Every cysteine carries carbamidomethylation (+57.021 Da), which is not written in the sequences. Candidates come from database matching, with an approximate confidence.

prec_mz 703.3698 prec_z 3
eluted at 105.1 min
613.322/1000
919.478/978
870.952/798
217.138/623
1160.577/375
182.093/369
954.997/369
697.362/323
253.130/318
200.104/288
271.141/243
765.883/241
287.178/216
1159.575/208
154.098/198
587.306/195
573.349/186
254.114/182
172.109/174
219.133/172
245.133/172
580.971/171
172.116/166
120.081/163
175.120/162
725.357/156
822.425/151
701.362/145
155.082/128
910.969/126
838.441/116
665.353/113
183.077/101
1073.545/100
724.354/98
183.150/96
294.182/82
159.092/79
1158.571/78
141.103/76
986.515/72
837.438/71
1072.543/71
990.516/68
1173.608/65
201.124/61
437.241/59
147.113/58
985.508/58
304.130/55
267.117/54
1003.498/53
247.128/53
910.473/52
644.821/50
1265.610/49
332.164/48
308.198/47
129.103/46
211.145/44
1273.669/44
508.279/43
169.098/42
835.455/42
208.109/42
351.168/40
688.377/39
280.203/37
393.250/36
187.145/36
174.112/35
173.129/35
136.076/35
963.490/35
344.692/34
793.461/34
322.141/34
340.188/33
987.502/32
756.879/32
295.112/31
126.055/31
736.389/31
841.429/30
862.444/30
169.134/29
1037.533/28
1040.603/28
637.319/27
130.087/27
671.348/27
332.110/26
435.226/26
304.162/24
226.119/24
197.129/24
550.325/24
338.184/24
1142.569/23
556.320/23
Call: QAAPPIELDAVWEDIRER (90%)
Modifications: none
Elemental formula: C93H146N26O30
Mass error: +8.4 ppm
Bond coverage: 14 of 17
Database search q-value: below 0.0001
From protein: Pre-mRNA-processing factor 40 homolog A (PRPF40A, O75400)
Residues: 756-773
Taxon: Homo sapiens
Precursor neutral mass: 2107.088 Da
Order taken from the database: A10-V11, W12-E13, I15-R16
Fragment assignments:
y15^3	613.32
y15^2	919.48
y14^2	870.95
b2-H2O	182.09
y16^2	955.00
prec-H2O^3	697.36
b3-H2O	253.13
b2	200.10
b3	271.14
y12^2	765.88
y4^2	287.18
y9^2	587.31
y4	573.35
b3-NH3	254.11
a2	172.11
y1	175.12
y13^2	822.43
y11^2	701.36
y15-NH3^2	910.97
PPIELD internal	665.35
b2-NH3	183.08
PI-CO internal	183.15
Imm-W	159.09
AP-CO internal	141.10
y17^2	990.52
y9	1173.61
PPIE internal	437.24
y7	1003.50
y15-H2O^2	910.47
y10^2	644.82
PPI internal	308.20
PI internal	211.15
b12-H2O	1273.67
AP internal	169.10
b4-NH3	351.17
y5	688.38
y5^2	344.69
PIE internal	340.19
y12-H2O^2	756.88
y14-NH3^2	862.44
y5-NH3	671.35
y2	304.16
PPIEL internal	550.33
y4-NH3	556.32

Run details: Sampled organism(s): Homo sapiens. For digestion, trypsin was used. Which instrument and fragmentation? Q Exactive and HCD.